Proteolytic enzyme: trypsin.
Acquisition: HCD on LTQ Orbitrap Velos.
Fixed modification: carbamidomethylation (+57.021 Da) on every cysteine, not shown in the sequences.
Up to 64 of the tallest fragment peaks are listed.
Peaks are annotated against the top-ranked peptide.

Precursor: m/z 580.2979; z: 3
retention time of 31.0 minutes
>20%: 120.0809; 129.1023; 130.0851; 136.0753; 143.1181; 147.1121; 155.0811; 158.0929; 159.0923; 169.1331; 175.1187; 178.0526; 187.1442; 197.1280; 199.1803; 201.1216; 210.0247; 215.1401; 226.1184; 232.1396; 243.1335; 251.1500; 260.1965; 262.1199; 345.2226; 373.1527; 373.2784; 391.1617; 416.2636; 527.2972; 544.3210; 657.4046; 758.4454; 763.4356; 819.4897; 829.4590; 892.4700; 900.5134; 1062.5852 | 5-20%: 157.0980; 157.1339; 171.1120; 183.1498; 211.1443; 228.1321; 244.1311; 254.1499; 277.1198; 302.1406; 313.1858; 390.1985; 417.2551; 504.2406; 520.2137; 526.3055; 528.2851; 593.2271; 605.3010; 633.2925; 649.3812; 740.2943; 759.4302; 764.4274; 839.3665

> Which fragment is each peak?
y1 = 175.1187, y2 = 232.1396, y3 = 345.2226, y4 = 416.2636, y5 = 544.3210, y6 = 657.4046, y7 = 758.4454, y9 = 900.5134, b5 = 593.2271, b6 = 740.2943, b7 = 839.3665, y1-NH3 = 158.0929, y5-NH3 = 527.2972, internal-AAT-H2O = 226.1184, internal-AAT = 244.1311, internal-IQA = 313.1858, internal-M[Oxidation]DK = 391.1617, F immonium = 120.0809

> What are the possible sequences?
SM[Oxidation]DKDFVAATIQAIGR - confident, 99%

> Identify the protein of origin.
AP-3 complex subunit beta-2 (Ap3b2, Q9JME5), residues 420 to 435.